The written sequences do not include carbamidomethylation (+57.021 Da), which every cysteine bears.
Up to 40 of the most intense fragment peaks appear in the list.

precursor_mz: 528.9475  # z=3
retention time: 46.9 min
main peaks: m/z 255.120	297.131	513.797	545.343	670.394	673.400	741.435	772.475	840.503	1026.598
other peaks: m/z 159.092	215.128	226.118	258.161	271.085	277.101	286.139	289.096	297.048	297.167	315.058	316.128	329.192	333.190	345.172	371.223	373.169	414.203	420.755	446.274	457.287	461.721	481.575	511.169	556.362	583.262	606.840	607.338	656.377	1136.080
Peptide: GSVEWWVANVKPGR
How sure: 0.99
PTMs: none | Formula: C73H109N21O19 | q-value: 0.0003 | Source protein: Large ribosomal subunit protein uL16 (rplP, A0AAI8ZK99) | Organism: Clavibacter nebraskensis | Neutral mass: 1583.821 Da
Assignments: 741.44 is y7 | 840.50 is y8 | 1026.60 is y9 | 670.39 is y6 | 513.80 is y9 2+ | 371.22 is y7 2+ | 329.19 is y3 | 457.29 is y4 | 420.76 is y8 2+ | 226.12 is b3-H2O | 606.84 is y10 2+ | 159.09 is W immonium | 373.17 is b4 | 556.36 is y5 | 316.13 is int. EW

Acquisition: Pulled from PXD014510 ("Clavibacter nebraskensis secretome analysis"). Sample source (organism): Clavibacter nebraskensis NCPPB 2581. Sample conditions: material: bacterial secretome; strain: DOAB232 (weakly aggressive); medium: tomato xylem sap (non-host). The digestion used trypsin. Run on Q Exactive.